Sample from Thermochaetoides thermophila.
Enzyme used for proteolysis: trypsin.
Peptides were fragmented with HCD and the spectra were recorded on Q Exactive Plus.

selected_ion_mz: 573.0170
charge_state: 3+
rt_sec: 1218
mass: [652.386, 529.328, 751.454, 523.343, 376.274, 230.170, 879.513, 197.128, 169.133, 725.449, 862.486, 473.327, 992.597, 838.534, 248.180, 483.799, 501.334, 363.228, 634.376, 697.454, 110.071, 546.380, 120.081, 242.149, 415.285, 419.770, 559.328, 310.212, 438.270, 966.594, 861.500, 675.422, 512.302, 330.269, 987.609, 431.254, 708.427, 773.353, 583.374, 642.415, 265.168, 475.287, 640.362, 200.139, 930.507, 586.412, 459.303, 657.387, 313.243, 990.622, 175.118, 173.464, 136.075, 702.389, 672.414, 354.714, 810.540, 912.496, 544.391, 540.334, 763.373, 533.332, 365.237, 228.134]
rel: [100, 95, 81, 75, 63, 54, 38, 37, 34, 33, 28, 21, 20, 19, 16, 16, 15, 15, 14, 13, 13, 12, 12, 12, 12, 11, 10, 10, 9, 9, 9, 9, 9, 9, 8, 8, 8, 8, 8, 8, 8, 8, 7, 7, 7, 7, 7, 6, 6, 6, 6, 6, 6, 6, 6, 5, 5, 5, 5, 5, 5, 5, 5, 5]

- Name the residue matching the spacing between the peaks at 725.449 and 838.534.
  A difference of 113.085 is observed; it matches leucine or isoleucine (L/I), residue mass 113.084.

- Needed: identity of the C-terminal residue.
  That is lysine (K).

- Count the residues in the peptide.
  11 residues long.

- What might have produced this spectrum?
  NGK[TMT6plex]PVIQVEFK[TMT6plex]
Probability correct: 99%

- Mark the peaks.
  120.08 immonium F | 169.13 internal PV-CO | 197.13 internal PV | 200.14 internal QV-CO | 228.13 internal QV | 230.17 tag ion | 242.15 internal IQ | 265.17 b3^2+ | 310.21 internal PVI | 354.71 b5-NH3^2+ | 363.23 b5^2+ | 376.27 y1 | 415.29 internal GK[TMT6plex] | 419.77 b6^2+ | 431.25 y5-H2O^2+ | 438.27 internal PVIQ | 475.29 b7-NH3^2+ | 483.80 b7^2+ | 501.33 a3 | 512.30 b3-NH3 | 523.34 y2 | 529.33 b3 | 533.33 b8^2+ | 634.38 y3-H2O | 652.39 y3 | 697.45 a5 | 708.43 b5-NH3 | 725.45 b5 | 751.45 y4 | 810.54 a6 | 838.53 b6 | 861.50 y5-H2O | 862.49 y5-NH3 | 879.51 y5 | 966.59 b7 | 992.60 y6

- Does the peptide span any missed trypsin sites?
  None present.

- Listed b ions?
  b3, b5, b6, b7 and b8.

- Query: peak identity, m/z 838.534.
  The peak at m/z 838.534 comes from b6, that is, the first 6 residues (NGKPVI), charge 1+.

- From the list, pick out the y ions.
  y1, y2, y3, y4, y5 and y6.